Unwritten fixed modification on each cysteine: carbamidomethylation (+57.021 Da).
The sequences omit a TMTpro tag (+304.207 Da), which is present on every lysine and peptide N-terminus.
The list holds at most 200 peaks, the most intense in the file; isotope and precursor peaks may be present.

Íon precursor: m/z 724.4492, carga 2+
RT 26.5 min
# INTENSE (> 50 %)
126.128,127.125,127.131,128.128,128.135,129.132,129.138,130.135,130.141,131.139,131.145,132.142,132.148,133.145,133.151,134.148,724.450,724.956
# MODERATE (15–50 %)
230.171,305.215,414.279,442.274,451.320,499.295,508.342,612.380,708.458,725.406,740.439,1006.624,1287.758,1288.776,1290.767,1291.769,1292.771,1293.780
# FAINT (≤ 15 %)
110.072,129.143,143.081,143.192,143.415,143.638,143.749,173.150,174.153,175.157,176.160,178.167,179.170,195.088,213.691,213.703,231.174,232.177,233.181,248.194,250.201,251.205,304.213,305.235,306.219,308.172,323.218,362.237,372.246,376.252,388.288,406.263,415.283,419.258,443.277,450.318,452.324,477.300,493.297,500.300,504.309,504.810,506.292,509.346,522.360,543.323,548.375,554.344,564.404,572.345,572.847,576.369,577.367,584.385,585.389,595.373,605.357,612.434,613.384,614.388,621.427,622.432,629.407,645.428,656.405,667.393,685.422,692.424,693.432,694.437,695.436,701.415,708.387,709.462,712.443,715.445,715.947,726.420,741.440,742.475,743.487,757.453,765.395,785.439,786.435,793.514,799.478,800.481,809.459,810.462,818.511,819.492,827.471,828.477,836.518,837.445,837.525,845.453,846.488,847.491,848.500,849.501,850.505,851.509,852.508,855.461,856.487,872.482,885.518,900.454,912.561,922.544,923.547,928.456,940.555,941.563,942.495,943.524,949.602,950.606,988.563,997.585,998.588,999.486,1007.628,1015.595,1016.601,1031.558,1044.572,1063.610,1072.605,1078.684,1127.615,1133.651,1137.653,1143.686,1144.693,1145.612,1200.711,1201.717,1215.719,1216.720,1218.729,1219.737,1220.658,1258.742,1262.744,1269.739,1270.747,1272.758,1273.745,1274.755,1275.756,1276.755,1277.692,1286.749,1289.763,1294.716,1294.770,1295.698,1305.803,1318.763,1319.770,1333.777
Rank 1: HGLQSLGK
Conf.: confident
Mods: only the fixed ones; Precursor mass error: +2.4 ppm; Intensity explained: 78%; Backbone bonds with an ion: 7 of 7; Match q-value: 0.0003; Order taken from the database: none
Identified fragments: 110.07 immonium H; 126.13 reporter; 127.13 reporter; 127.13 reporter; 128.13 reporter; 128.14 reporter; 129.13 reporter; 129.14 reporter; 129.14 reporter; 130.14 reporter; 130.14 reporter; 131.14 reporter; 131.15 reporter; 132.14 reporter; 132.15 reporter; 133.15 reporter; 133.15 reporter; 134.15 reporter; 305.22 intact tag; 306.22 intact tag iso1; 414.28 a1; 415.28 a1 iso1; 442.27 b1; 443.28 b1 iso1; 451.32 y1; 452.32 y1 iso1; 499.30 b2; 500.30 b2 iso1; 508.34 y2; 509.35 y2 iso1; 584.39 a3; 585.39 a3 iso1; 612.38 b3; 613.38 b3 iso1; 614.39 b3 iso2; 621.43 y3; 622.43 y3 iso1; 708.46 y4; 709.46 y4 iso1; 712.44 a4; 715.45 precursor-H2O^2; 715.95 precursor-H2O^2 iso1; 724.45 precursor^2; 724.96 precursor^2 iso1; 740.44 b4; 741.44 b4 iso1; 799.48 a5; 800.48 a5 iso1; 809.46 b5-H2O; 810.46 b5-H2O iso1; 818.51 y5-H2O; 819.49 y5-NH3; 827.47 b5; 828.48 b5 iso1; 836.52 y5; 837.53 y5 iso1; 912.56 a6; 922.54 b6-H2O; 923.55 b6-H2O iso1; 940.56 b6; 941.56 b6 iso1; 949.60 y6; 950.61 y6 iso1; 997.59 b7; 998.59 b7 iso1; 1006.62 y7; 1007.63 y7 iso1
Probably mixed in: HTLTQIK, 2+, precursor 724.96. Ions: 543.32 b2; 564.40 y2; 656.41 b3; 757.45 b4; 793.51 y4; 885.52 b5

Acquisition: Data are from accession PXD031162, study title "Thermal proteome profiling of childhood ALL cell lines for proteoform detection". Sample species: Homo sapiens. Thermal proteome profiling of 20 childhood B cell precursor acute lymphoblastic leukemia cell lines was used to detect functional proteoform groups from peptide melting curves and to link proteoform thermal stability to drug sensitivity. Each TMTpro 16-plex set combines eight heating temperatures (41–63 °C) of two cell lines and was deeply fractionated by HiRIEF before LC-MS/MS. The sample: material: cells; health: childhood B cell precursor acute lymphoblastic leukemia; extract: soluble protein after heat treatment; fraction: 57. Enzyme: trypsin. Instrument: Q Exactive HF (fragmentation by HCD).